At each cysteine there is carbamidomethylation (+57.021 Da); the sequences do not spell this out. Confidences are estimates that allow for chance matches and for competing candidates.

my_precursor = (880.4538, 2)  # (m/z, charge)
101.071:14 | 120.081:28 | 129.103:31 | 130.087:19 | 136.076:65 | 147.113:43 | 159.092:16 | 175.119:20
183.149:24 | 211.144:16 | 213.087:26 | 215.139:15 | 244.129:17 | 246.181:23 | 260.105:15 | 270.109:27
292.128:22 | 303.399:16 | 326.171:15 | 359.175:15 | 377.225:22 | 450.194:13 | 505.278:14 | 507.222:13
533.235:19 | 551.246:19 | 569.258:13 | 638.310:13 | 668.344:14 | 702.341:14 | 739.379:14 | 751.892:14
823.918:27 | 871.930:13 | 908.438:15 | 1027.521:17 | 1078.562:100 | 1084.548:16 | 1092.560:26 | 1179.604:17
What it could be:
1. IPDGPTTPE(+14.02)VAYQMVK | 0.85
2. another sequence or form | 0.15
Chemical formula: C79H126N18O25S
Precursor mass error: +3.9 ppm
Explained intensity: 71%
Backbone bonds with an ion: 11 of 15
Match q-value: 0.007
Fragment matches: y1 (147.113) | y2 (246.181) | y3 (377.225) | y4 (505.278) | y5 (668.344) | y6 (739.379) | y9 (1078.562) | y10 (1179.604) | y15++ (823.918) | b2 (211.144) | b3 (326.171) | b11 (1092.560) | y1-H2O (129.103) | y1-NH3 (130.087) | a2 (183.149) | precursor-NH3++ (871.930) | PD internal (213.087) | QM internal (260.105) | PDG internal (270.109) | YQ internal (292.128) | QMV internal (359.175) | PDGPTT internal (569.258) | PE(+14.02)VAYQ internal (702.341) | imm(Q) (101.071) | imm(Y) (136.076)

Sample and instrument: Peptides were generated by digestion with trypsin. The fragmentation method was HCD.